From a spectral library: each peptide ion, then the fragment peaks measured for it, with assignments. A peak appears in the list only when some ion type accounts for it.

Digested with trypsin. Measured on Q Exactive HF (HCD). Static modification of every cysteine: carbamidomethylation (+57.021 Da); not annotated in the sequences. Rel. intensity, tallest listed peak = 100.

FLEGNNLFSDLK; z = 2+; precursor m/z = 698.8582
	120.081 <100> immonium F
	129.102 <12> y1-18
	130.086 <7> y1-17
	147.113 <13> y1
	200.139 <12> int(NL-28)
	215.140 <6> int(LE-28)
	228.134 <6> int(NL)
	233.164 <78> a2
	243.134 <4> int(LE)
	260.196 <14> y2
	261.160 <22> b2
	350.133 <3> int(FSD)
	375.224 <4> y3
	462.255 <15> y4
	609.324 <19> y5
	658.280 <3> b6-17
	722.408 <7> y6
	836.456 <6> y7
	950.496 <5> y8
	1007.513 <27> y9
	1136.556 <39> y10
	1249.642 <4> y11
Match confidence: high